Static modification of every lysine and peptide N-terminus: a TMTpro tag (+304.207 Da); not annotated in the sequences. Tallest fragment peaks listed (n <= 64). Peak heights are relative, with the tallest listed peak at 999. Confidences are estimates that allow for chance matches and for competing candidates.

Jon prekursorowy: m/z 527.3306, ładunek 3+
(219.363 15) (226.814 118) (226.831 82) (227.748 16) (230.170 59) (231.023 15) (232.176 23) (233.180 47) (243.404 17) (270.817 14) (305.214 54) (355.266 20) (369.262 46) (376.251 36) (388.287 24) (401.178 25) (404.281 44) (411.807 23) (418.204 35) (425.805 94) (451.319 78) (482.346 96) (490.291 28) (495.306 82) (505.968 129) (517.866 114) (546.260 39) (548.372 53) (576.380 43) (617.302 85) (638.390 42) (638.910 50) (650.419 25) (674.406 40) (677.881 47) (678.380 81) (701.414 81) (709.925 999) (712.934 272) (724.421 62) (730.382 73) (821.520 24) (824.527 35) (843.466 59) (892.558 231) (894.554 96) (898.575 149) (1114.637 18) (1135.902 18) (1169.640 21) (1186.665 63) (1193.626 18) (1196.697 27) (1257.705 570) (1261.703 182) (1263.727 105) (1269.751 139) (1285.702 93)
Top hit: KIIAQNER
Probability: 0.90
Modifications: only the fixed ones; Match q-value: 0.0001; Protein: Uncharacterized protein (Bd2361, Q6MKM7); Protein positions: 60-67; Species: Bdellovibrio bacteriovorus; Neutral mass: 1578.970 Da; Residues the ladder does not order: E7-R8
Annotated peaks:
ion	m/z
tag ion	305.21
b_1(2+)	369.26
y_3-NH3	401.18
y_3	418.20
b_2(2+)	425.81
b_3(2+)	482.35
b_4(2+)	517.87
y_4	546.26
y_5	617.30
b_6(2+)	638.91
y_6	730.38
y_7	843.47

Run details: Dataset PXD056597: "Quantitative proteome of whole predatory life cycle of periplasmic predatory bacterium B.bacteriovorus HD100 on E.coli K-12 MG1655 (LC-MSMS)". The origin of the sample is Bdellovibrio bacteriovorus HD100. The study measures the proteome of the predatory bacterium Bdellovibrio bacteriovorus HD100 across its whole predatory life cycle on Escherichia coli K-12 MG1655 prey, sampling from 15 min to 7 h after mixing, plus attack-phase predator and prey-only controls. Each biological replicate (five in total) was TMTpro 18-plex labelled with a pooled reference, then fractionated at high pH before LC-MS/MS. Recorded for this sample: strain: HD100 and K-12 MG1655; material: cell pellet; genotype: wild type; medium: Ca/HEPES buffer. The protein sample was treated with trypsin for digestion. Which instrument? Orbitrap Fusion Lumos.